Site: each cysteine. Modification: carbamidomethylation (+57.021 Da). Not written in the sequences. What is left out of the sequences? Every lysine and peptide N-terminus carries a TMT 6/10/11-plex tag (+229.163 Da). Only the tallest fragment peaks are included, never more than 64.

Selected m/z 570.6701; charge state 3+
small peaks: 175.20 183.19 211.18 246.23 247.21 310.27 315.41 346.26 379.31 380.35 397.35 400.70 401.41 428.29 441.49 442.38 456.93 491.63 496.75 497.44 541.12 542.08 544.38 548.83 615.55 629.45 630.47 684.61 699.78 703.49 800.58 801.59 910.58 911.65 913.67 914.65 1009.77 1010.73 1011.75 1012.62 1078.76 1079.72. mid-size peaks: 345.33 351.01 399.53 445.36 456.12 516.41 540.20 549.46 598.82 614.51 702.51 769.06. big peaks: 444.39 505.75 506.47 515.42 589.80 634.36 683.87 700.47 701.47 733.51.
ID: GPGMGAPLVSVAVVAR (0.99)
Calculated monoisotopic mass: 1708.9861 Da
Mass error: +1.4 ppm
Share of listed intensity explained: 61%
Bond coverage: 11 of 15
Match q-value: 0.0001
Measured neutral mass: 1708.988 Da
Order not shown by the fragments: G1-G3, M4-G5, A15-R16
Identified fragments:
246.23 y2
345.33 y3
399.53 b7(2+)
441.49 b3
444.39 y4
445.36 y4 13C
456.12 b8(2+)
505.75 b9(2+) or y10(2+)
515.42 y5
548.83 b10(2+)
598.82 b11(2+)
614.51 y6
629.45 b5
634.36 b12(2+)
683.87 b13(2+)
700.47 b6
701.47 y7
702.51 y7 13C
800.58 y8
910.58 b8
913.67 y9
1010.73 y10
1078.76 b10-18

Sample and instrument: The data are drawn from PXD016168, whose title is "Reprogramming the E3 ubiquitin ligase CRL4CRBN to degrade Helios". Biological source: Homo sapiens. Conditions of this sample: run type: fraction series; strain: Jurkat; material: cells; health: T-cell acute lymphoblastic leukemia cell line; time: 4 hours; tmt channels: vehicle (DMSO) x3, ALV1 1 µM, ALV2 1 µM; fraction: 19. Proteins were cut into peptides with trypsin. Instrument: Orbitrap Fusion Lumos; fragmentation: CID. Fragment m/z values are accurate only to about 0.5.